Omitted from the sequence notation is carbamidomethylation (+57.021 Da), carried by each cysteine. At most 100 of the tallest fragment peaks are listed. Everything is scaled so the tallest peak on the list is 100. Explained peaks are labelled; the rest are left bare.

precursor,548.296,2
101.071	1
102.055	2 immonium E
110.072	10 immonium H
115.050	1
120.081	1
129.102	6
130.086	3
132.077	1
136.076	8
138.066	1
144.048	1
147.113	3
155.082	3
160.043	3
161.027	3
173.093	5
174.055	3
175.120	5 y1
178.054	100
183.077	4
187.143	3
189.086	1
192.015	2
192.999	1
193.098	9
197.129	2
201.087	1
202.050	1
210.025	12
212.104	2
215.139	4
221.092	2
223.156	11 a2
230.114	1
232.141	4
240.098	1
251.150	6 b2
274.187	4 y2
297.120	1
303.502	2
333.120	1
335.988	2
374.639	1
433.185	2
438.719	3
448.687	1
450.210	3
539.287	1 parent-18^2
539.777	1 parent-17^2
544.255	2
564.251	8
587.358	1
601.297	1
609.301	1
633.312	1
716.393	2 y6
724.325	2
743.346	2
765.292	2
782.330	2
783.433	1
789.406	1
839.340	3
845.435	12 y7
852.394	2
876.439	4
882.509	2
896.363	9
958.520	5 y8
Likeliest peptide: HIEEALEVR, probability 0.99
Formula: C47H78N14O16
Monoisotopic mass: 1094.5720 Da
Explained intensity: 19%
Bond coverage: 5 of 8
From protein: Ribosome assembly RNA-binding protein YhbY (yhbY, A0ABT6TIP7)
Residues: 35-43
Observed mass: 1094.577 Da
Order not shown by the fragments: E4-E7

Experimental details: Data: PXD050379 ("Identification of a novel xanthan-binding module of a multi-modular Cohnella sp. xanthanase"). Species of origin: Cohnella sp. Recorded for this sample: strain: 56 VKM B-36720; genome: JAZDQE000000000; material: culture supernatant (secretome); extract: in-gel tryptic digest. The proteins had been digested by trypsin. Data were collected with HCD fragmentation on Q Exactive HF.